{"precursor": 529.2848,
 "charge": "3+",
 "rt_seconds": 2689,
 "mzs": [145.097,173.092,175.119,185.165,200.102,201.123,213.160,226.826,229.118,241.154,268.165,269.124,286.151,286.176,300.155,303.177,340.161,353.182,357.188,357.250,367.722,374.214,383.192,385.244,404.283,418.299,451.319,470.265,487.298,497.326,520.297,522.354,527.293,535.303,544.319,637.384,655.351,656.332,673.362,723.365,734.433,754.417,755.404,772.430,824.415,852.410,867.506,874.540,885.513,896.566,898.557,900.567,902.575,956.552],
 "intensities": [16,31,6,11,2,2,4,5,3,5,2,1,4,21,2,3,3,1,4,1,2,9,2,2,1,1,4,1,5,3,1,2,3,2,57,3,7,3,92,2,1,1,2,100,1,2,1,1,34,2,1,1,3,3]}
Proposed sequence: (tmtpro)-TEMGEPDAK(tmtpro)
Match confidence: highly likely
Other possibilities: -
Modified residues: a TMTpro tag on the N-terminus and a TMTpro tag on K9
Calculated mass: 1584.8315 Da
Error: +0.7 ppm
Matched intensity: 4%
Backbone bonds with an ion: 6 of 8
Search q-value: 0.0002
Neutral mass: 1584.833 Da
Fragment ions:
mz,ion
451.319,y1+ +K(tmtpro)
522.354,y2+ +A
637.384,y3+ +D
734.433,y4+ +P
367.722,y4++
535.303,b2+ +(tmtpro)-TE
723.365,b4+ +MG
852.410,b5+ +E
824.415,a5+

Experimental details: Digestion enzyme: trypsin. Data acquired on Orbitrap Fusion Lumos.